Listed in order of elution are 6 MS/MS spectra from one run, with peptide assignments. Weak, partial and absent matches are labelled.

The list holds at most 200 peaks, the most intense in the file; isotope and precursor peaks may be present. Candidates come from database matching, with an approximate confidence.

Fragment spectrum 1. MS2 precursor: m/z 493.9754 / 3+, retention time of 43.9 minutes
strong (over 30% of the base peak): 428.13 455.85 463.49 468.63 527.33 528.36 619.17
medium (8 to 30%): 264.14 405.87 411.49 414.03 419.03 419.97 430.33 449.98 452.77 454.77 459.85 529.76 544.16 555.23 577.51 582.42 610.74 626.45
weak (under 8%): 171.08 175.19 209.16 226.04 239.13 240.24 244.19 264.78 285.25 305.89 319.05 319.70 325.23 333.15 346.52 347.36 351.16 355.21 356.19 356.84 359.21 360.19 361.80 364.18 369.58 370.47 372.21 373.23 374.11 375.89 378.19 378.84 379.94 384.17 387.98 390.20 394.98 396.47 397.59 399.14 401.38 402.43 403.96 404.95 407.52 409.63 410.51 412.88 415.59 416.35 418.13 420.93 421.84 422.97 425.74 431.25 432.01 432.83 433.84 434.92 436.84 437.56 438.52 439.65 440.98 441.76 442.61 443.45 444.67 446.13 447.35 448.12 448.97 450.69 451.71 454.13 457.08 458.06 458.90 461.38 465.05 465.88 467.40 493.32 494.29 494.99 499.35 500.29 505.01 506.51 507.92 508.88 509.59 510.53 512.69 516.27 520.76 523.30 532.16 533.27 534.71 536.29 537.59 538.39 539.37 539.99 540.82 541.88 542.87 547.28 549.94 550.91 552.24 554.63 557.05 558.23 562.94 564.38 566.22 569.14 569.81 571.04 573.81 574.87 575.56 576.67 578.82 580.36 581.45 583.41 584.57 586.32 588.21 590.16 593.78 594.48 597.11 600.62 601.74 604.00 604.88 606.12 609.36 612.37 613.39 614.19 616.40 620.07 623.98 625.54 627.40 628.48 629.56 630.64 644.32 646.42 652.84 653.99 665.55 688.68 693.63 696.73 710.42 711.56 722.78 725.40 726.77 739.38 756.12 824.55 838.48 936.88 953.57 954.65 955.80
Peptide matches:
  DKQKRVVVPAALR 99%
Formula: C65H118N22O17
Calculated mass: 1478.9045 Da
Bond coverage: 7 of 12
Measured neutral mass: 1478.904 Da
Annotation: [(527.33, "y5+"), (455.85, "y12+++"), (619.17, "y11++"), (428.13, "b7++"), (528.36, "y5+ M+1"), (264.14, "y5++"), (555.23, "y10++"), (626.45, "y6+"), (430.33, "y4+"), (419.03, "b7-H2O++"), (627.40, "y6+ M+1"), (244.19, "b2+"), (372.21, "b3+"), (175.19, "y1+")]

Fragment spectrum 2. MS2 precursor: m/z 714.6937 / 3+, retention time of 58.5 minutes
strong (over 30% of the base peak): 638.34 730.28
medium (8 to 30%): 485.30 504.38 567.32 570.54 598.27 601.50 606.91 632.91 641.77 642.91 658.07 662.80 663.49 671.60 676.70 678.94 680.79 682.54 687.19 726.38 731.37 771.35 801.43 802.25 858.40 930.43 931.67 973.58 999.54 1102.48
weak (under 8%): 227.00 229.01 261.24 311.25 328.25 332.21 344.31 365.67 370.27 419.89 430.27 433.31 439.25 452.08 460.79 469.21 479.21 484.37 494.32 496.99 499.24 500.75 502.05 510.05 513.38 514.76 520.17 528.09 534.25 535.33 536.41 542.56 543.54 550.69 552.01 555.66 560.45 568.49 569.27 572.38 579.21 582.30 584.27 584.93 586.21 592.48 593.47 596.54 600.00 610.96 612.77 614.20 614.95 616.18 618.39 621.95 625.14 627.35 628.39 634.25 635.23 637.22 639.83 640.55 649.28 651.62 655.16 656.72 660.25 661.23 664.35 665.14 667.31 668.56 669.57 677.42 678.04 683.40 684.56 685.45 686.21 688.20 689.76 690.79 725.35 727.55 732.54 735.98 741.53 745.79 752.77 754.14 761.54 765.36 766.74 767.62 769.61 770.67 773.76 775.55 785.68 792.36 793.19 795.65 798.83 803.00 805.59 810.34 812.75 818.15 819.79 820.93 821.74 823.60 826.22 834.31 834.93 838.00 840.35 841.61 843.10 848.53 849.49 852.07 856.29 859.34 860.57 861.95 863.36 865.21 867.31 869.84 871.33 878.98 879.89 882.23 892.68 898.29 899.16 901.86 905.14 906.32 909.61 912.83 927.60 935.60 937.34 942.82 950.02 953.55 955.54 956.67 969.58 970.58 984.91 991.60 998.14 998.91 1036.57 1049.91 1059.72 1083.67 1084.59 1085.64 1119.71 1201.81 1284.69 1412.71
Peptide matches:
  SGIKIQVNENEEAPETAANK 99%
Formula: C89H148N26O35
Calculated mass: 2141.0600 Da
Bond coverage: 10 of 19
Species: Schizosaccharomyces pombe
Measured neutral mass: 2141.059 Da
Annotation: [(730.28, "y7+"), (801.43, "y8+"), (731.37, "y7+ M+1"), (606.91, "b11++"), (930.43, "y9+"), (671.60, "b12++"), (662.80, "b12-NH3++ or b12-H2O++"), (999.54, "y18++"), (802.25, "y8+ M+1"), (485.30, "b9++"), (598.27, "b11-NH3++ or b11-H2O++"), (726.38, "b7+"), (504.38, "y5+"), (627.35, "b6+"), (969.58, "b9+"), (727.55, "b7+ M+1"), (1412.71, "b13+"), (499.24, "b5+"), (332.21, "y3+")]

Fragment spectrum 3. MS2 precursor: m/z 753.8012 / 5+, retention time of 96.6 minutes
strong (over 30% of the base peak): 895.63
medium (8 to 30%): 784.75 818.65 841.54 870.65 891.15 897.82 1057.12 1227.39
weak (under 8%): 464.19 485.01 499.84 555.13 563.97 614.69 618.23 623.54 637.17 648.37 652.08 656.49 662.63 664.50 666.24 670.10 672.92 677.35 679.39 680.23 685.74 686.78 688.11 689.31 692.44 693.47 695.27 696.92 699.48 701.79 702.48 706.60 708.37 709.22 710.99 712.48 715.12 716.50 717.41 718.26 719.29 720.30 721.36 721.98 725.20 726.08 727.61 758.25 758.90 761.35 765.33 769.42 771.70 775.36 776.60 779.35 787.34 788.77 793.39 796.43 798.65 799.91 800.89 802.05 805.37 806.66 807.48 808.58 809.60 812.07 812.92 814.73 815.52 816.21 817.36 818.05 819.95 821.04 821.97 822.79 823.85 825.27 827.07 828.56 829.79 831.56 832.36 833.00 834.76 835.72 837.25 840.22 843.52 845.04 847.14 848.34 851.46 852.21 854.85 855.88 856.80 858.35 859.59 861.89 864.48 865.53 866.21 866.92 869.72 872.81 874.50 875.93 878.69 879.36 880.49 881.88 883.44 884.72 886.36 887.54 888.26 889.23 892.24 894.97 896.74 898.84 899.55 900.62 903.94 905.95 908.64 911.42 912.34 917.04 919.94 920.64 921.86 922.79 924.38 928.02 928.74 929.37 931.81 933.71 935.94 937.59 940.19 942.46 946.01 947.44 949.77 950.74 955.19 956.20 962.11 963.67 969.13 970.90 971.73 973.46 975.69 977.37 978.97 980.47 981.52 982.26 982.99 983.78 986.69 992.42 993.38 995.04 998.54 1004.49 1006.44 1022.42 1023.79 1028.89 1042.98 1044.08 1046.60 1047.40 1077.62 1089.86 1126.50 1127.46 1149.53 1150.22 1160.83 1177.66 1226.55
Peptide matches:
  DGAKYHYYQPGWTLTGAGLSSVAKTRRELASLVPA selected as M+1 75%
Measured neutral mass: 3763.970 Da (M+1 peak)
Annotation: [(784.75, "b13++"), (899.55, "y17++"), (1126.50, "b9+"), (1127.46, "b9+ M+1")]

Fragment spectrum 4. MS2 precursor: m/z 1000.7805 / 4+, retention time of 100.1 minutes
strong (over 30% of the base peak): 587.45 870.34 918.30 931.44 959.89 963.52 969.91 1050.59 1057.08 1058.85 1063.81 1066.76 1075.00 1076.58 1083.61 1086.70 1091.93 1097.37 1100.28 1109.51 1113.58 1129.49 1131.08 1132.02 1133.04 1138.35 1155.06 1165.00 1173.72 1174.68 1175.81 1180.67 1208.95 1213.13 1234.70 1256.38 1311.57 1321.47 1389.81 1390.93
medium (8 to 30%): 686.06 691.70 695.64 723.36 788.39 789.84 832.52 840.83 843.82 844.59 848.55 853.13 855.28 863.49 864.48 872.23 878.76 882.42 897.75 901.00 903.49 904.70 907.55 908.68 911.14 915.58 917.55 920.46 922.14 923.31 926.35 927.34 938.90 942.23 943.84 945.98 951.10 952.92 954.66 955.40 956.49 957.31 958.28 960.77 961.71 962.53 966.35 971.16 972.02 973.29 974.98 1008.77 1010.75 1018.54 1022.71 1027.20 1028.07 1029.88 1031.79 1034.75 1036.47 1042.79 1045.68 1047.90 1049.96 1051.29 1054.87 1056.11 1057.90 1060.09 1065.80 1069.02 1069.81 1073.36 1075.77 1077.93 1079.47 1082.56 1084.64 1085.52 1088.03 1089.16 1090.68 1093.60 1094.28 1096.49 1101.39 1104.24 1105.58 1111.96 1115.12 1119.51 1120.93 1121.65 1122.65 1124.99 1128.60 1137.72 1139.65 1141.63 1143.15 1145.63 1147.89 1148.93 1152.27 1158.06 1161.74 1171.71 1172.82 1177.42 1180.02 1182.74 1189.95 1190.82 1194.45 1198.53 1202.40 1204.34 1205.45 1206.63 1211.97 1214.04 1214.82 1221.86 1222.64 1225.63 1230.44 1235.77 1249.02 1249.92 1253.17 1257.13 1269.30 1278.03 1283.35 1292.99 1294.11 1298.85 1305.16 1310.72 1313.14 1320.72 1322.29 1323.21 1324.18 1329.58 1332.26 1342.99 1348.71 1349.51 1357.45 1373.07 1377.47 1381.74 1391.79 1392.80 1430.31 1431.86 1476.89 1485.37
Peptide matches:
  DFAKKLEAKSQLESYISNIETTISEPNVMMKLKRG selected as M+1 99%
Formula: C175H292N46O56S2
Calculated mass: 3998.0857 Da
Bond coverage: 12 of 34
Species: Schizosaccharomyces pombe
Measured neutral mass: 3999.093 Da (M+1 peak)
Annotation: [(1173.72, "y10+"), (1131.08, "y20++"), (1256.38, "y22++"), (1083.61, "b19++"), (1076.58, "y9+"), (1389.81, "y12+"), (1390.93, "y12+ M+1"), (1213.13, "y21++"), (903.49, "b8+"), (863.49, "y7+"), (1377.47, "y24++"), (962.53, "y8+"), (832.52, "b7+")]

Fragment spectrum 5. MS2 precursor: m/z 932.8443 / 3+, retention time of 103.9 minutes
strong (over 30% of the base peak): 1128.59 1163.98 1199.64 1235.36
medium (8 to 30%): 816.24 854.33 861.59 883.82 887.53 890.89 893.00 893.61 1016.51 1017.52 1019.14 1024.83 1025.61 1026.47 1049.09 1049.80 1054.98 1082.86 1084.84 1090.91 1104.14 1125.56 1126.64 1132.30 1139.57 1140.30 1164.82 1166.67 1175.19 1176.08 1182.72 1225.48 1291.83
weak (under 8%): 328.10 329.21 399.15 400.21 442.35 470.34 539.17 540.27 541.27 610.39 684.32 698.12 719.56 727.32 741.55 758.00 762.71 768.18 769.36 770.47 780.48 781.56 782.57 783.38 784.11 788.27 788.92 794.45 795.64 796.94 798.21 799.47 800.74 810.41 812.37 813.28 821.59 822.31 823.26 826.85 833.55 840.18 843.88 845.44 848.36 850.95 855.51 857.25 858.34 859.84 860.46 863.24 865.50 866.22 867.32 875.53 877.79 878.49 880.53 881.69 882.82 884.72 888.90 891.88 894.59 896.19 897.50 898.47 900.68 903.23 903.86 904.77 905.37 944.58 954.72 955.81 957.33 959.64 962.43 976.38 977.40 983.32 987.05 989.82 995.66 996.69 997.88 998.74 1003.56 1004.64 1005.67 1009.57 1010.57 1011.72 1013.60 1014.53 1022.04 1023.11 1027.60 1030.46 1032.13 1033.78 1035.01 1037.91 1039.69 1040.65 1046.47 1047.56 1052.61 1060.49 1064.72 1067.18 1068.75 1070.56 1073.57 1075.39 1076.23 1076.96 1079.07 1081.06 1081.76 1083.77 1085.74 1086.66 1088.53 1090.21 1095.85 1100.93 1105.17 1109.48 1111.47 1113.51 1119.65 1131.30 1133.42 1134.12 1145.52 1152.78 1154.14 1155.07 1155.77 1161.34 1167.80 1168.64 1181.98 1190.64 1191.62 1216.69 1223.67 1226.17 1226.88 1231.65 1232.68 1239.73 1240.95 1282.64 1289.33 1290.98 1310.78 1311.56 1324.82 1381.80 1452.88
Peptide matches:
  DVIAAASAALKAAQRTIKPGNTNWQVT selected as M+1 55%
  DVIAAASAALKAAQ[+0.9840]RTIKPGNTNWQVT 20%
  DVIAAASAALKAAQRTIKPGN[+0.9840]TNWQVT 10%
  DVIAAASAALKAAQRTIKPGNTN[+0.9840]WQVT 10%
Either deamidation, or the instrument picked a heavier isotope.
Species: Schizosaccharomyces pombe
Measured neutral mass: 2795.511 Da (M+1 peak)
Annotation under the best match: [(1199.64, "y23++"), (1128.59, "y21++"), (1163.98, "y22++"), (890.89, "b18++"), (1016.51, "y9+"), (1084.84, "y20++"), (893.00, "y16++ or b26+++"), (1132.30, "b23++"), (1225.48, "b24++"), (1017.52, "y9+ M+1"), (1049.09, "y19++"), (1024.83, "b21++"), (1082.86, "b12+"), (328.10, "b3+"), (399.15, "b4+"), (541.27, "b6+"), (470.34, "b5+"), (1083.77, "b12+ M+1"), (400.21, "b4+ M+1")]

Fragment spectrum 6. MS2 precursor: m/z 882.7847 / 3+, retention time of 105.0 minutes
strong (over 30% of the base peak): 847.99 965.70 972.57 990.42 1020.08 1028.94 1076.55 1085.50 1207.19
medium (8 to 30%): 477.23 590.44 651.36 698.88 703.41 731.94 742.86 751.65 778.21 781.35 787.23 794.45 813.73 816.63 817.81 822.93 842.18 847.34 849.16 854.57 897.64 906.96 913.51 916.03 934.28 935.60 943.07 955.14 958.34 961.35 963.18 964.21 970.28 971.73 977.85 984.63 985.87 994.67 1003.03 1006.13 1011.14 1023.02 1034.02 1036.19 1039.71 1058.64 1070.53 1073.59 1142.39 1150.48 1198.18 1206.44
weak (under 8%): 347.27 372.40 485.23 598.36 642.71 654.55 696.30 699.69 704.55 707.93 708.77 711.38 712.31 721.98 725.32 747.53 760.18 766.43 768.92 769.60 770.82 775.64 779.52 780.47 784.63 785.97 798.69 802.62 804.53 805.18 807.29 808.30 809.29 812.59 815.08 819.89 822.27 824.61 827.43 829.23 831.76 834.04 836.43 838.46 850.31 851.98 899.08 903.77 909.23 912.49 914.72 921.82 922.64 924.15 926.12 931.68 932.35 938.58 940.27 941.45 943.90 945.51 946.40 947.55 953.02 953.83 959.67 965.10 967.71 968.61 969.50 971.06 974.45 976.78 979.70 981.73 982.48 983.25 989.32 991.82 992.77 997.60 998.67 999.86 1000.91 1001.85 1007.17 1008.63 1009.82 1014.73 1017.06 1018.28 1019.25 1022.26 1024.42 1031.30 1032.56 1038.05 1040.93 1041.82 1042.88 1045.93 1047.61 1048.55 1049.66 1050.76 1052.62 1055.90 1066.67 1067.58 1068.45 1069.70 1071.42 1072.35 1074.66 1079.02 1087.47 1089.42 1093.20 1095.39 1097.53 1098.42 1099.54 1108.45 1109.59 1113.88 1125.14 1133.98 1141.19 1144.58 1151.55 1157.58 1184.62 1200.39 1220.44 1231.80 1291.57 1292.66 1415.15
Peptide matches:
  DAC[+57.0215]PSN[+0.9840]ASRIQTLSAAWLLLNEKS 55%
  DAC[+57.0215]PSNASRIQ[+0.9840]TLSAAWLLLNEKS 30%
Species: Schizosaccharomyces pombe
Measured neutral mass: 2645.332 Da
Annotation under the best match: [(1085.50, "b20++"), (1207.19, "b22++"), (1028.94, "b19++"), (847.99, "b23+++"), (1076.55, "b20-H2O++"), (972.57, "b18++"), (1020.08, "b19-H2O++"), (965.70, "y17++"), (916.03, "b17++"), (822.93, "b16++"), (816.63, "y7+"), (477.23, "y4+"), (1073.59, "b10+ or y9+"), (703.41, "y6+"), (590.44, "y5+"), (1058.64, "y19++"), (984.63, "y8-H2O+"), (704.55, "y6+ M+1"), (347.27, "b3+"), (1231.80, "y11+")]

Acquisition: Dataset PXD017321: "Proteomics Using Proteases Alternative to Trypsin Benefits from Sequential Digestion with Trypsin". Derived from Schizosaccharomyces pombe OY26. The sample: strain: oy26; material: whole cell lysate; extract: in-gel digest with AspN. Protein cleavage by Asp-N. The mass spectrometer used was LTQ Orbitrap Elite, with CID as the fragmentation method. Fragment m/z values are accurate only to about 0.5.